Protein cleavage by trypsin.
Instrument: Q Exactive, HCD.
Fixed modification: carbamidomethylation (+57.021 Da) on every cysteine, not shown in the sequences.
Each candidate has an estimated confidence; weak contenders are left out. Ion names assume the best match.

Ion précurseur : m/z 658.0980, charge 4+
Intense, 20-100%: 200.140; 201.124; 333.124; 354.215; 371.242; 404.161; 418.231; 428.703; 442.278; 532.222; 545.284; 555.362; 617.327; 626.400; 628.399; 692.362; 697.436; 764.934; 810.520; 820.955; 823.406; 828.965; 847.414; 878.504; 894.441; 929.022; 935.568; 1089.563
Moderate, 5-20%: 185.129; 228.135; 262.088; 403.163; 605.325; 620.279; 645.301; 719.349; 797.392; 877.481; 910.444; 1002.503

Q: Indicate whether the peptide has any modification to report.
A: Negative.

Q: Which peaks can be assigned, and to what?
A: int(LA) at 185.129, int(VQ-CO) at 200.140, int(TV) at 201.124, int(VQ) at 228.135, b2 at 262.088, b3 at 333.124, y3-NH3 at 354.215, y3 at 371.242, b4 at 404.161, y4 at 442.278, b5 at 532.222, y5 at 555.362, y6 at 626.400, b6 at 645.301, y7 at 697.436, y14++ at 764.934, y8 at 810.520, y15++ at 828.965, y16++ at 878.504, b16++ at 910.444, y17++ at 929.022, b18++ at 1002.503

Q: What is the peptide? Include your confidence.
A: CTAAQLQTVQGYRDQVLAALAPVR
Estimated confidence: probable, 90%

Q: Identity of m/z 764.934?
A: Peak at m/z 764.934, assigned y14++: the last 14 residues (GYRDQVLAALAPVR), charge 2+.